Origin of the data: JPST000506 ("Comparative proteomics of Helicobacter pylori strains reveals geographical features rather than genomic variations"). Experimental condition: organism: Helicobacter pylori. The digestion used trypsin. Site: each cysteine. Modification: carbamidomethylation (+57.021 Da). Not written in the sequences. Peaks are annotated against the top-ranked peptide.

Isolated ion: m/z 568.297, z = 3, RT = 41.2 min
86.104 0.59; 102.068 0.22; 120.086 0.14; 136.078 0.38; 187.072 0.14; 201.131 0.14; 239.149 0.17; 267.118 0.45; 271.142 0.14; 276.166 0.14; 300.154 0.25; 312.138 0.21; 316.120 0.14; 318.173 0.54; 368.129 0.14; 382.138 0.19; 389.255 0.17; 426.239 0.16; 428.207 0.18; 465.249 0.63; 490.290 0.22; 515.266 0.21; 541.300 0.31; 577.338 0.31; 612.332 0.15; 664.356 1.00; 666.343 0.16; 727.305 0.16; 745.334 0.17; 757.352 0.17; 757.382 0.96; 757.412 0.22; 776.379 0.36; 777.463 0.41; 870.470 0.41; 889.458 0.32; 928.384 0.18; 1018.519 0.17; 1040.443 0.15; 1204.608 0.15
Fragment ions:
276.166,y2 +TR
389.255,y3 +L
490.290,y4 +T
577.338,y5 +S
664.356,y6 +S
Best match: NAIQAIDEAISSTLTR (prob. 90%)
Modified residues: none | Molecular formula: C71H123N21O27 | Matched intensity: 16% | Bond coverage: 5 of 15 | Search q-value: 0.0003 | Precursor neutral mass: 1701.869 Da